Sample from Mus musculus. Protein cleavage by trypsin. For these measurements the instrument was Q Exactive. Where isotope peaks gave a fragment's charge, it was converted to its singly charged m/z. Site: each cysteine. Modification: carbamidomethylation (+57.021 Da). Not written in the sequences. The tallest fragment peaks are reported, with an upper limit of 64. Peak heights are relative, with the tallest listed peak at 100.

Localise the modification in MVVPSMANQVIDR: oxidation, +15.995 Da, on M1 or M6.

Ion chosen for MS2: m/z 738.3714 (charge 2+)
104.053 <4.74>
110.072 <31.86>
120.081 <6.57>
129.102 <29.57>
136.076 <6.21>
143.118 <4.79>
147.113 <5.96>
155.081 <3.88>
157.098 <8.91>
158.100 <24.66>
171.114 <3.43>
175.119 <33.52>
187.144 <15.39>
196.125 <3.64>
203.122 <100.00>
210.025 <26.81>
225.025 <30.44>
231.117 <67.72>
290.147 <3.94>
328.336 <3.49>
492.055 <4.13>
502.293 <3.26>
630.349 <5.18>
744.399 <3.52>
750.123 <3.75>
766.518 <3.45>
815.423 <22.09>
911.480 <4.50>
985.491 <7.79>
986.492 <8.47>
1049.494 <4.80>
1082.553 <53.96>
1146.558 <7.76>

Checked against b2 at 231.117, y9 at 1049.494 and y10 at 1146.558: M6 fits, no fit for M1. The location is M6: MVVPSM(+15.99)ANQVIDR.

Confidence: very high
Identified fragments:
- imm(M), 104.053
- y1, 175.119
- a2, 203.122
- b2, 231.117
- y2, 290.147
- y4, 502.293
- y5, 630.349
- y6, 744.399
- y7, 815.423
- y9, 1049.494
- y10-CH4SO, 1082.553
- y10, 1146.558